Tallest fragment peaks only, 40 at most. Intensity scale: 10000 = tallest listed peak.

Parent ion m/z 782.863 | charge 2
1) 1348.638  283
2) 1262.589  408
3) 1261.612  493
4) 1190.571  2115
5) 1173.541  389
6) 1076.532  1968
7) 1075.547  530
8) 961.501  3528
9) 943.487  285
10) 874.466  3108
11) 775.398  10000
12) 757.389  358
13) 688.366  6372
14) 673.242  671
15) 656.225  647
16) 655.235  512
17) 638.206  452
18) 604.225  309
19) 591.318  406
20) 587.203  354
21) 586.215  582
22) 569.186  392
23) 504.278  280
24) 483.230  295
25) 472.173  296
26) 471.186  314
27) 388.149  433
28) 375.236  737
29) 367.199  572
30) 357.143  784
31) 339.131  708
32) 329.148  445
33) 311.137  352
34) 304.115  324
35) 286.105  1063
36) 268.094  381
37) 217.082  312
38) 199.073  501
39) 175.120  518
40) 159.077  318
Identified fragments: y7 (775.398); y6 (688.366); y9 (961.501); y8 (874.466); y11 (1190.571); y10 (1076.532); b3-18 (286.105); b4-18 (357.143); y3 (375.236); b7-18 (673.242); b6-18 (586.215); y1 (175.120); b2-18 (199.073); y12 (1261.612); SANN[+0.9840] internal (388.149); y5 (591.318); y11-17 (1173.541); y7-18 (757.389); b6-17 (587.203); b3 (304.115); SA internal (159.077); b5-18 (471.186); b2 (217.082); b6 (604.225); b5-17 (472.173); y9-18 (943.487); y13 (1348.638); y4 (504.278)
Candidate peptides:
1) ESSANN[+0.9840]SVSPSESLR (prob. 0.98)
Calculated monoisotopic mass: 1563.7013 Da | Matched intensity: 87% | Bond coverage: 12 of 14 | Source protein: Transducin-like enhancer protein 3 (TLE3, Q04726) | Location: 195-209

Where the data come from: The sample originates from Homo sapiens. Protease for the digest: trypsin. Fragment ions were generated by HCD.